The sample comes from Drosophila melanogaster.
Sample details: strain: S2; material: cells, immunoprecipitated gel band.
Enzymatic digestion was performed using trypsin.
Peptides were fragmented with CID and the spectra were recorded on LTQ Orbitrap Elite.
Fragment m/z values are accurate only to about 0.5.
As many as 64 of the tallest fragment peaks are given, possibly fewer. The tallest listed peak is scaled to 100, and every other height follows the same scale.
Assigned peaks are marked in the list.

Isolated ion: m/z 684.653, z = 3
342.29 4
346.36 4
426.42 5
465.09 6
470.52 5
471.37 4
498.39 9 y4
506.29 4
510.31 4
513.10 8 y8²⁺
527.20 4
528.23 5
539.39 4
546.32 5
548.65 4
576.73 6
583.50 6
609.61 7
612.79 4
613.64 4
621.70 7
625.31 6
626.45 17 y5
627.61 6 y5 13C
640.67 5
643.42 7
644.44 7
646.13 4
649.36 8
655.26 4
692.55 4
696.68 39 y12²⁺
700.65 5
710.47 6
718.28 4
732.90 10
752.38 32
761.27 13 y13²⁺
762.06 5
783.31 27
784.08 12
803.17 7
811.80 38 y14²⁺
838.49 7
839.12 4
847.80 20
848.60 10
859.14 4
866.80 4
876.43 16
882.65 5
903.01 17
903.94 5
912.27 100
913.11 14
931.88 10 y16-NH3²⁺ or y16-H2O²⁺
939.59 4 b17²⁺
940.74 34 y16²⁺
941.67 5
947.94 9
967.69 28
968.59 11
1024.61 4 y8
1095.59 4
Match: TAEETEPAAKPED(cam)QPPER [unlikely, 35%]; else TAEETEPAAKPE(cam)DQPPER [unlikely, 15%]; else TAEETEPAAK(cam)PEDQPPER [unlikely, 15%]; else none of these [unlikely, 35%]